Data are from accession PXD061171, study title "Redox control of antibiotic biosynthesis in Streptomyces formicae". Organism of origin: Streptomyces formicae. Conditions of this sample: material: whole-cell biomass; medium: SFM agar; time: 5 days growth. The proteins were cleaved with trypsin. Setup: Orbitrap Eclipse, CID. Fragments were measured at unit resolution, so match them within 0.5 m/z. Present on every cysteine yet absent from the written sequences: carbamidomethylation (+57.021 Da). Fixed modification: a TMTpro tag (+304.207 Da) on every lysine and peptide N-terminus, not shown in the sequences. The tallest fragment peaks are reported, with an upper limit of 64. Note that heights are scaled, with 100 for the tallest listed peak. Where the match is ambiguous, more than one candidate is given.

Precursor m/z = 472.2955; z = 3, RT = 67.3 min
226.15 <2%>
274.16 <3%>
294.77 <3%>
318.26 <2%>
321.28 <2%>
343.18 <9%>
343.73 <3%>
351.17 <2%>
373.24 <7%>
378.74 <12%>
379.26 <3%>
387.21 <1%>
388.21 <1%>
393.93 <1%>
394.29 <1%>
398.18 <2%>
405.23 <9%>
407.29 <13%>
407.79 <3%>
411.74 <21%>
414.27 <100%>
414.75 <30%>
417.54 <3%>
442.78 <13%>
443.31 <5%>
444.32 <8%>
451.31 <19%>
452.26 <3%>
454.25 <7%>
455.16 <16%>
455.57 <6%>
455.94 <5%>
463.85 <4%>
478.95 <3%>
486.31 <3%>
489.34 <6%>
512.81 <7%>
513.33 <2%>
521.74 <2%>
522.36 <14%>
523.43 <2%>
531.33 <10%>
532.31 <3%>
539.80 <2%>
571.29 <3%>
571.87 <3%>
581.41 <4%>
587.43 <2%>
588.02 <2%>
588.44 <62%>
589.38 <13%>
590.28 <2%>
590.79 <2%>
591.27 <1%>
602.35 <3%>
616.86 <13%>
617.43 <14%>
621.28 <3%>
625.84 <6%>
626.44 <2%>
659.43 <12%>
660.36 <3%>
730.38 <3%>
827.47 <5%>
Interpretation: IAVPAGASAVVR
ID confidence: high, 99%
Mods: only the fixed ones
Molecular formula: C57[13C]7H112N16[15N]2O17
Calculated monoisotopic mass: 1413.8628 Da
Error: +1.3 ppm
Bond coverage: 9 of 11
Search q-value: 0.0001
From protein: DNA repair protein RecN (KY5_1680c, A0A291Q588)
Taxon: Streptomyces formicae
Precursor neutral mass: 1413.865 Da
Fragment annotation: y9(2+) (414.27) | b3 (588.44) | b3 iso1 (589.38) | b7(2+) (442.78) | b6(2+) (407.29) | y7 (659.43) | b5(2+) (378.74) | y5 (531.33) | y9-H2O(2+) (405.23) | y4 (444.32) | y3 (373.24) | b2 (489.34) | y9 (827.47) | y10(2+) (463.85) | y6 (602.35) | y8 (730.38) | b8(2+) (486.31) | y7 iso1 (660.36) | y2 (274.16) | y5 iso1 (532.31)